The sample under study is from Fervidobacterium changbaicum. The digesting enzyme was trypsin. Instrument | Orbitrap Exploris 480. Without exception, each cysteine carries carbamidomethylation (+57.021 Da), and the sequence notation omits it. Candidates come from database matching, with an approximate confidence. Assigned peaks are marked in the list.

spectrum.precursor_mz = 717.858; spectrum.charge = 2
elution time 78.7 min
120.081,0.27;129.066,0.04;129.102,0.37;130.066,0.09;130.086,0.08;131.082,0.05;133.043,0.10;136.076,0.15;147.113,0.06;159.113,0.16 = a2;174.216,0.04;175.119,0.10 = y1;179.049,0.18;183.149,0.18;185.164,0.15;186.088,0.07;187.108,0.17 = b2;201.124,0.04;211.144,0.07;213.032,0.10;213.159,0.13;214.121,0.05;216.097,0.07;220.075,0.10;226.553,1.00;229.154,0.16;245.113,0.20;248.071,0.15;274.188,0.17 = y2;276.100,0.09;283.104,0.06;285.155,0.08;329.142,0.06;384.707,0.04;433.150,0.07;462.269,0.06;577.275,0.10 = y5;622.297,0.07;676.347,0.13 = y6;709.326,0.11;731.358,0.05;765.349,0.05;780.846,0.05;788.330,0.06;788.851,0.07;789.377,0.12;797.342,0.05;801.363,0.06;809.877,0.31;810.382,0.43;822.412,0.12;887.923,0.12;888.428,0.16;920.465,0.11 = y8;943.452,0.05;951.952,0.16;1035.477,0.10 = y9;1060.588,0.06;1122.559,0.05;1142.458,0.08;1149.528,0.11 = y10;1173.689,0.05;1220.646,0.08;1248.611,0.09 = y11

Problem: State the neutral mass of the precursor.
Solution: 1433.701 Da, where the mass equals 2 times (m/z − 1.00728).

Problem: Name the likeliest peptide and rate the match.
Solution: SVVNDMIVGMDVR, probability 99%